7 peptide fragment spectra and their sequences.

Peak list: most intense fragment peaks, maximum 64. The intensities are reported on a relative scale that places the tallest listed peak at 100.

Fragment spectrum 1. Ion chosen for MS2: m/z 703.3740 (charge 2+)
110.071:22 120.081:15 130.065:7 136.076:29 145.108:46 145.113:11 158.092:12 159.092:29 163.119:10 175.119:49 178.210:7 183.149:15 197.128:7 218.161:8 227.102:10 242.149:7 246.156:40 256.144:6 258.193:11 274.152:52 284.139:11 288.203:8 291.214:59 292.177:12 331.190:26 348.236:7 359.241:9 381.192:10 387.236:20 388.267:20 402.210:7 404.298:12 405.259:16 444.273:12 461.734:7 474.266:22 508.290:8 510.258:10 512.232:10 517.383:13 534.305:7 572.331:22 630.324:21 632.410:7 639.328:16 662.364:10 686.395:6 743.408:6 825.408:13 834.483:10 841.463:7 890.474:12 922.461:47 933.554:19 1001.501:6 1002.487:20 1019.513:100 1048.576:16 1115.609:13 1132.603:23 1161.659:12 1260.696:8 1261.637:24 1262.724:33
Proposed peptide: [iTRAQ4plex]-ELPPWMYGLR (very strong)
Formula: C64[13C]3H100N15[15N]O15S
Matched intensity: 50%
Taxon: Mus musculus
Measured neutral mass: 1404.733 Da
Annotated peaks: immonium Y = 136.076; intact tag = 145.108; y1-NH3+ = 158.092; immonium W = 159.092; y1+ = 175.119; a1+ = 246.156; int PW-CO = 256.144; b1+ = 274.152; int PW = 284.139; y2+ = 288.203; a2+ = 359.241; int PPW = 381.192; b2+ = 387.236; y7++ = 461.734; y4+ = 508.290; y8++ = 510.258; int PPWM = 512.232; y5+ = 639.328; y6+ = 825.408; y7+ = 922.461; y8-NH3+ = 1002.487; y8+ = 1019.513; y9+ = 1132.603

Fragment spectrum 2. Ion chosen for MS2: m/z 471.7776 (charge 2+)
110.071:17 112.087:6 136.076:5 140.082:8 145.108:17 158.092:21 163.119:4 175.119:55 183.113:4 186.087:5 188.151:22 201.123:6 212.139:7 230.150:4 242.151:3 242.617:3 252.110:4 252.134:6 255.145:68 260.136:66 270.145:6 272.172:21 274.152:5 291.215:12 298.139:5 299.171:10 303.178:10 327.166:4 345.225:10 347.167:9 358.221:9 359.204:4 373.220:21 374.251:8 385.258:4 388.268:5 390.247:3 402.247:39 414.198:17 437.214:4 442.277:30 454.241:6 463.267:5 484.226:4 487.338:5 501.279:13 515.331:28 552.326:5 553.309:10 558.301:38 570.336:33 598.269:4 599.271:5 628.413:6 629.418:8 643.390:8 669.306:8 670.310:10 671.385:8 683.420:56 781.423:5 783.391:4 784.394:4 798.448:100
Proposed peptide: [iTRAQ4plex]-DIQGLPR (very strong)
Formula: C38[13C]3H71N12[15N]O12
Matched intensity: 54%
Taxon: Mus musculus
Measured neutral mass: 941.541 Da
Annotated peaks: immonium R-NH3 = 112.087; intact tag = 145.108; y1-NH3+ = 158.092; y1+ = 175.119; int QG = 186.087; int IQ = 242.151; y2-NH3+ = 255.145; b1+ = 260.136; y2+ = 272.172; int IQG = 299.171; a2+ = 345.225; b2+ = 373.220; y3+ = 385.258; y4+ = 442.277; p-NH3++ = 463.267; b3+ = 501.279; y5-NH3+ = 553.309; b4+ = 558.301; y5+ = 570.336; a5+ = 643.390; b5+ = 671.385; y6+ = 683.420

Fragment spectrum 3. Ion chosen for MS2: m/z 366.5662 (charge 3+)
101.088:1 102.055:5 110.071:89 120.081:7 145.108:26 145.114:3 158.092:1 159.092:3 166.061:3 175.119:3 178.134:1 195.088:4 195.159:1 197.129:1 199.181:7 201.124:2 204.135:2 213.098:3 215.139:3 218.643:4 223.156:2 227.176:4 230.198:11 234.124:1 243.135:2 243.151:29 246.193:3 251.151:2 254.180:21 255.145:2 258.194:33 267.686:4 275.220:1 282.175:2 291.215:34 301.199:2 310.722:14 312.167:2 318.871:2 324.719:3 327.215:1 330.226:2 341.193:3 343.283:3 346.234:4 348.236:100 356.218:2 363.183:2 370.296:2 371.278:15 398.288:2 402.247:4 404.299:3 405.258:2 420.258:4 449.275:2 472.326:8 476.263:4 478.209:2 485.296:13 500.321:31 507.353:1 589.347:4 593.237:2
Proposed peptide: [iTRAQ4plex]-LIEIHGK[iTRAQ4plex] (strong)
Formula: C45[13C]6H88N12[15N]2O12
Matched intensity: 74%
Measured neutral mass: 1096.677 Da
Annotated peaks: immonium E = 102.055; immonium H = 110.071; intact tag = 145.108; int HG = 195.088; int IE-CO = 215.139; int IH-CO = 223.156; a1+ = 230.198; int IE = 243.135; y3++ = 243.151; int IH = 251.151; b1+ = 258.194; y1+ = 291.215; y2-H2O+ = 330.226; a2+ = 343.283; y2+ = 348.236; int IEI = 356.218; b2+ = 371.278; a3+ = 472.326; y3+ = 485.296; b3+ = 500.321

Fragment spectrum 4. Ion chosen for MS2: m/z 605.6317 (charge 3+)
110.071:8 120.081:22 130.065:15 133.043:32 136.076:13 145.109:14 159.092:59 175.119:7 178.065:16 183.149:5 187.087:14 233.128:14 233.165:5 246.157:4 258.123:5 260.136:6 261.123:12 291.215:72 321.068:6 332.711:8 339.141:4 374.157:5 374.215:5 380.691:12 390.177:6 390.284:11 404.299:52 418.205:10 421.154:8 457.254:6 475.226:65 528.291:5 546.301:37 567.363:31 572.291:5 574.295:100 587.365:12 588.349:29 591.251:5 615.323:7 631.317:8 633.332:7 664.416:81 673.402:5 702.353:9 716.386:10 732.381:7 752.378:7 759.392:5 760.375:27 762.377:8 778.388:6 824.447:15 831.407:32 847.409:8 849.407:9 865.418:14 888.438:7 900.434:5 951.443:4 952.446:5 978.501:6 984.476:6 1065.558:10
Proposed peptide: [iTRAQ4plex]-DSAGVWAC[Carbamidomethyl]C[Carbamidomethyl]PYLK[iTRAQ4plex] (very strong)
Formula: C75[13C]6H123N19[15N]2O22S2
Matched intensity: 68%
Taxon: Mus musculus
Measured neutral mass: 1813.873 Da
Annotated peaks: immonium C(cam) = 133.043; immonium Y = 136.076; intact tag = 145.109; immonium W = 159.092; int PY-CO = 233.128; int WA = 258.123; b1+ = 260.136; int PY = 261.123; y1+ = 291.215; int C[Carbamidomethyl]C[Carbamidomethyl] = 321.068; y4++ = 332.711; y2+ = 404.299; b3+ = 418.205; int C[Carbamidomethyl]PY = 421.154; b4+ = 475.226; a5+ = 546.301; y3+ = 567.363; b5+ = 574.295; y4+ = 664.416; a6+ = 732.381; b6+ = 760.375; y5+ = 824.447; b7+ = 831.407; y6+ = 984.476

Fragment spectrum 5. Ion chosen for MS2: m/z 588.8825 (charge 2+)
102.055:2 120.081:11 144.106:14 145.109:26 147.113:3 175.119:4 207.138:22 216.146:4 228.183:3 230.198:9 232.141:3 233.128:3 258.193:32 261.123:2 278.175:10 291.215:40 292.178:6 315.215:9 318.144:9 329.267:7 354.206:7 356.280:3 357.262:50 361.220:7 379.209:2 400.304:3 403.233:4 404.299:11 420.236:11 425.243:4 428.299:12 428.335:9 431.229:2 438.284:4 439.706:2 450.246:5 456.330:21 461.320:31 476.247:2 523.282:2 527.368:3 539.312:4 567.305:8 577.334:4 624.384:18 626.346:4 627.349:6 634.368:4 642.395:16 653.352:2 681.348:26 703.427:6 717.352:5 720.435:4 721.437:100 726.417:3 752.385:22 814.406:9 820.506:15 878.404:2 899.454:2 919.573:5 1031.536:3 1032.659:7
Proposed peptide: [iTRAQ4plex]-LVVPYGLK[iTRAQ4plex] (very strong)
Formula: C52[13C]6H97N11[15N]2O12
Matched intensity: 57%
Taxon: Mus musculus
Measured neutral mass: 1175.750 Da
Annotated peaks: intact tag = 145.109; a1+ = 230.198; int PY-CO = 233.128; b1+ = 258.193; int PY = 261.123; y1+ = 291.215; int PYG = 318.144; a2+ = 329.267; b2+ = 357.262; y5++ = 361.220; y2+ = 404.299; a3+ = 428.335; int PYGL = 431.229; b3+ = 456.330; y3+ = 461.320; y4+ = 624.384; y5+ = 721.437; y6+ = 820.506; y7+ = 919.573

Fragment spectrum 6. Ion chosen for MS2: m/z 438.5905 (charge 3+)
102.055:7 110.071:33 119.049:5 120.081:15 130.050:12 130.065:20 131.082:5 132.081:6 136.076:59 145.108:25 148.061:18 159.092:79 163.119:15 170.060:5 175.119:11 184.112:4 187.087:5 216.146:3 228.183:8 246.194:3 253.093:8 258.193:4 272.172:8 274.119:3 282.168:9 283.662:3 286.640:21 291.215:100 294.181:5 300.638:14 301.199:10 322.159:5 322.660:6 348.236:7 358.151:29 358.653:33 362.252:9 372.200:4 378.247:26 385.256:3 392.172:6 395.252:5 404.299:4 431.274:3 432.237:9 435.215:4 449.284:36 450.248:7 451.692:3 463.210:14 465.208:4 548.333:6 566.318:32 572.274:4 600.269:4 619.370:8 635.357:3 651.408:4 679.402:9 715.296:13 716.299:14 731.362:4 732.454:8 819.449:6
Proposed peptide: [iTRAQ4plex]-HLGNLWASK[iTRAQ4plex] (very strong)
Formula: C55[13C]6H96N16[15N]2O14
Matched intensity: 43%
Taxon: Mus musculus
Measured neutral mass: 1312.750 Da
Annotated peaks: immonium H = 110.071; intact tag = 145.108; immonium W = 159.092; b1+ = 282.168; b4++ = 283.662; y1+ = 291.215; y2+ = 378.247; b2+ = 395.252; y3-H2O+ = 431.274; y3+ = 449.284; b4+ = 566.318; y4+ = 635.357; a5+ = 651.408; b5+ = 679.402

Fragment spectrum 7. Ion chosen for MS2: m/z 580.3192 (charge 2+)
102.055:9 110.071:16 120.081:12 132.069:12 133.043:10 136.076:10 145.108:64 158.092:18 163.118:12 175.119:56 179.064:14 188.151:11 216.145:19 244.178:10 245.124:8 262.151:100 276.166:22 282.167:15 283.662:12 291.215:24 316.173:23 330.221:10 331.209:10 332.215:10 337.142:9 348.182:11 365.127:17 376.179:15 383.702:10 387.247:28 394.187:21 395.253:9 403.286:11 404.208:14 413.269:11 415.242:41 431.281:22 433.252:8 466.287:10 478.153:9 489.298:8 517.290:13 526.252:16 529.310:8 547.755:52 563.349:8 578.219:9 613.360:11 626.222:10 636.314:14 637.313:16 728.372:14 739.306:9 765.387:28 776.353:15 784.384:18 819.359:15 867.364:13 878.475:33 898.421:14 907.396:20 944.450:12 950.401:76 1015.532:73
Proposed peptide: [iTRAQ4plex]-HIAFIGDSR (very strong)
Formula: C49[13C]3H82N15[15N]O14
Matched intensity: 30%
Taxon: Mus musculus
Measured neutral mass: 1158.624 Da
Annotated peaks: immonium H = 110.071; immonium F = 120.081; intact tag = 145.108; y1-NH3+ = 158.092; y1+ = 175.119; y2-NH3+ = 245.124; y2+ = 262.151; b1+ = 282.167; b2+ = 395.253; b3+ = 466.287; b4+ = 613.360; y7+ = 765.387; y8+ = 878.475

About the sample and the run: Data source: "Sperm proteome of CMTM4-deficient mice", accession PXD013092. Taxon: Mus musculus. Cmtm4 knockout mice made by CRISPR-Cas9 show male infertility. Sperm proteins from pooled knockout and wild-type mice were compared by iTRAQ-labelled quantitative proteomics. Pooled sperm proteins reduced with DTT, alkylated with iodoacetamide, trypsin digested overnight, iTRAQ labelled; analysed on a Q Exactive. Experimental condition: material: sperm; itraq mix: Cmtm4 knockout and wild type. Proteins were proteolysed with trypsin. Instrument used: Q Exactive.